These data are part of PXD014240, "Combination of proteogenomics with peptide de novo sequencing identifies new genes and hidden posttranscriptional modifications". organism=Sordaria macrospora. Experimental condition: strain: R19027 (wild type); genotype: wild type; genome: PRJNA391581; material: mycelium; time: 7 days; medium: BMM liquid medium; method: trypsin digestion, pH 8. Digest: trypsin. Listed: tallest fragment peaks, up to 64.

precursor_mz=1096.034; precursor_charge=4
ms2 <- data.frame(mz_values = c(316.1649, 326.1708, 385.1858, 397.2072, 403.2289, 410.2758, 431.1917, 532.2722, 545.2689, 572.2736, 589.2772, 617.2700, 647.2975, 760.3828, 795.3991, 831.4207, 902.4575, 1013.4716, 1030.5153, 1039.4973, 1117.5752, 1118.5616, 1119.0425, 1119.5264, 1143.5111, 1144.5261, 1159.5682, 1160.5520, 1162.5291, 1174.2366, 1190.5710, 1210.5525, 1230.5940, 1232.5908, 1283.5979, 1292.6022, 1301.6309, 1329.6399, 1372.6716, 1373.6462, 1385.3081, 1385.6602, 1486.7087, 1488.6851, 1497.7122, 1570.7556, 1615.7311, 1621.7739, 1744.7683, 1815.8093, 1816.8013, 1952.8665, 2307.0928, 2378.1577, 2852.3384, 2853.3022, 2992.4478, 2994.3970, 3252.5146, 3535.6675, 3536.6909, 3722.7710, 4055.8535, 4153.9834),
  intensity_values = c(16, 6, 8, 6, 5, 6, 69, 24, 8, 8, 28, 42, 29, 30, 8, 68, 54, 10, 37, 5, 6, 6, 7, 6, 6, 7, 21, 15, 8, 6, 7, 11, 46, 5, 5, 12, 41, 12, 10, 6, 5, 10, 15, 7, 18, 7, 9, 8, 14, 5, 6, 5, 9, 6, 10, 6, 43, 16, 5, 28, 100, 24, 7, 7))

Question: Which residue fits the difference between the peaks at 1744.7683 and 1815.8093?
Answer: Observed difference: 71.0410. Matching residue: alanine (A). Residue mass: 71.0371.

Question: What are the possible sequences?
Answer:
1. DIPAFDWPQATFPALKYPLEQHAEENAAAEQAALDEVER: 99%

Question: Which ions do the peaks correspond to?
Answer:
m/z 403.2289: y3
m/z 532.2722: y4
m/z 647.2975: y5
m/z 760.3828: y6
m/z 831.4207: y7
m/z 902.4575: y8
m/z 1030.5153: y9
m/z 1159.5682: y10
m/z 1230.5940: y11
m/z 1301.6309: y12
m/z 1372.6716: y13
m/z 1615.7311: y15
m/z 1744.7683: y16
m/z 1815.8093: y17
m/z 1952.8665: y18
m/z 1210.5525: y22++
m/z 2992.4478: y27
m/z 3536.6909: y32
m/z 3722.7710: y33
m/z 326.1708: b3
m/z 397.2072: b4
m/z 1486.7087: b13
m/z 1160.5520: b31+++
m/z 1013.4716: y9-NH3
m/z 316.1649: int(PAF)
m/z 410.2758: int(PALK)
m/z 431.1917: int(PAFD)
m/z 545.2689: int(PQATF)
m/z 617.2700: int(PAFDW)
m/z 1816.8013: y17 isotope

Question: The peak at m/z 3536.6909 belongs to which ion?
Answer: Peak at m/z 3536.6909, assigned y32: the last 32 residues (PQATFPALKYPLEQHAEENAAAEQAALDEVER), charge 1+.